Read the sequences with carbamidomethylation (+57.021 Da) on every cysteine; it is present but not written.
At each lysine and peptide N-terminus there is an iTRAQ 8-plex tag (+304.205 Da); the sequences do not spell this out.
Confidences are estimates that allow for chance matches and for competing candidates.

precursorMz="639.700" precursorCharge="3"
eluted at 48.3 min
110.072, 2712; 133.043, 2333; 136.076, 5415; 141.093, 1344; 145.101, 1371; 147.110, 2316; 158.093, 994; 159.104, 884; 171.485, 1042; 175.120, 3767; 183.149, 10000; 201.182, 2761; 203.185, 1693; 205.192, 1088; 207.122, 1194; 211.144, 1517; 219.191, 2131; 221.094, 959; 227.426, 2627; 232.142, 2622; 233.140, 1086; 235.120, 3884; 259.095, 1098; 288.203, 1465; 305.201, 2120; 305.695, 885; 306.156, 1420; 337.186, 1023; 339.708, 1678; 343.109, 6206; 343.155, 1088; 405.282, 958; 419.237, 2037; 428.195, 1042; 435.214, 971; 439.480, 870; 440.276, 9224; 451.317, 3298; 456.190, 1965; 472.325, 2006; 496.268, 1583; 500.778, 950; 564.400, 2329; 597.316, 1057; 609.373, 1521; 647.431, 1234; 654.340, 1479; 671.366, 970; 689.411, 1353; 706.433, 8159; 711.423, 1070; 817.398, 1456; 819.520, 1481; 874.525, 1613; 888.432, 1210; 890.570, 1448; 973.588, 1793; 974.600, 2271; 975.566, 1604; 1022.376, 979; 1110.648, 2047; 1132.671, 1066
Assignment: PIYEGYALPHAILR (firm)
Mods: only the fixed ones
Bond coverage: 8 of 13
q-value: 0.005
Neutral mass: 1916.078 Da
Specificity: one end was not made by the enzyme
Peak identities:
706.433  y6
136.076  Y immonium
175.120  y1
110.072  H immonium
305.201  y5²⁺
1110.648  y10
472.325  y4
609.373  y5
819.520  y7
288.203  y2
890.570  y8
306.156  int PHA
689.411  y6-NH3
158.093  y1-NH3

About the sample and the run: The sample was obtained from Capra hircus. Experimental condition: strain: Anhui white goat; material: ovary; itraq mix: prepubertal and pubertal ovaries. Proteins were cut into peptides with trypsin. MS instrument: Q Exactive HF.